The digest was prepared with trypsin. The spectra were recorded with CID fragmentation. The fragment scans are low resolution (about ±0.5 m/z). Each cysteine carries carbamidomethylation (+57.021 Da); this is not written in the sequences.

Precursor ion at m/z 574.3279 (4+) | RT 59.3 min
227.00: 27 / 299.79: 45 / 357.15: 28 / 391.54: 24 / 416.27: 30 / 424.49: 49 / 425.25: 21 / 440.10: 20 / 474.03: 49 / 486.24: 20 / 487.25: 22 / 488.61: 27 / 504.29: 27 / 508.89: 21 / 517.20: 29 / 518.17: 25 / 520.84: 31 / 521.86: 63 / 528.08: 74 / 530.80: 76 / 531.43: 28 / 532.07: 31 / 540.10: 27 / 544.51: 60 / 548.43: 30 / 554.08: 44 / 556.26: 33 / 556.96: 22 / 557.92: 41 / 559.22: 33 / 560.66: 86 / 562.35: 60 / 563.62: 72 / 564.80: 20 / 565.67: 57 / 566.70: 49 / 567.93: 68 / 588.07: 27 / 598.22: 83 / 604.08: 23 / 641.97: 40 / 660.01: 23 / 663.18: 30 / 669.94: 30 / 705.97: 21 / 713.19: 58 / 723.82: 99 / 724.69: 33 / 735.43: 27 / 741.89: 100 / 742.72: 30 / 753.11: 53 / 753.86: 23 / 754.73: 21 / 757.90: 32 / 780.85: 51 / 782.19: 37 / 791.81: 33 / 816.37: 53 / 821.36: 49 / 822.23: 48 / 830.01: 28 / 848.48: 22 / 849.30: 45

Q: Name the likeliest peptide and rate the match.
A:
1) IHLSLVANPSHLEAVDPVVVGK (firm)

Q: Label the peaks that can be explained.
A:
598.22,y6+
713.19,y7+
563.62,y11++
723.82,y14++
780.85,y15++
816.37,y16++
848.48,b8+
641.97,b12++
741.89,b14++
791.81,b15++
849.30,b16++

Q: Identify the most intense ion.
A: m/z 741.89 corresponds to b14++, i.e. the first 14 residues (IHLSLVANPSHLEA), charge 2+.